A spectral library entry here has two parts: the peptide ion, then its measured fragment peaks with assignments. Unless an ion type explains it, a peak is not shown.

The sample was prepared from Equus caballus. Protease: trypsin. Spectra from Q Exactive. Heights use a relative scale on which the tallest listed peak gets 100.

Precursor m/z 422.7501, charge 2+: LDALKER
112.088 7 imm R-NH3
157.134 39 AL-CO internal
158.093 5 y1-NH3
159.077 21 DA-CO internal
175.120 79 y1
185.129 6 AL internal
187.072 14 DA internal
201.124 49 a2
229.119 77 b2
242.187 8 LK internal
272.161 2 a3
273.175 18 y4²⁺
287.136 5 y2-NH3
300.156 24 b3
304.163 31 y2
308.693 23 y5²⁺
357.201 4 y6-H2O²⁺
357.694 5 y6-NH3²⁺
366.207 29 y6²⁺
415.232 16 y3-NH3
432.258 99 y3
442.268 2 ALKE internal
528.316 8 y4-NH3
545.343 56 y4
599.352 6 y5-NH3
616.380 96 y5
713.395 5 y6-H2O
714.382 9 y6-NH3
731.407 100 y6
ID confidence: near certain

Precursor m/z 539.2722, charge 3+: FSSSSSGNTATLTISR
120.081 100 imm F
145.098 3 TA-CO internal
147.077 6 SS-CO internal
157.061 7 SS-H2O internal
158.093 6 y1-NH3
173.093 3 TA internal
175.072 8 SS internal
175.120 19 y1
187.145 21 TL-CO internal
198.088 4 NT-H2O internal
207.114 27 a2
215.140 9 TL internal
216.099 4 NT internal
217.098 7 b2-H2O
235.108 12 b2
245.125 11 y2-NH3
262.152 9 y2
304.130 4 b3-H2O
375.236 13 y3
476.285 35 y4
589.369 17 y5
672.408 4 y6-H2O
690.417 38 y6
743.443 6 y7-H2O
761.454 10 y7
844.492 4 y8-H2O
ID confidence: near certain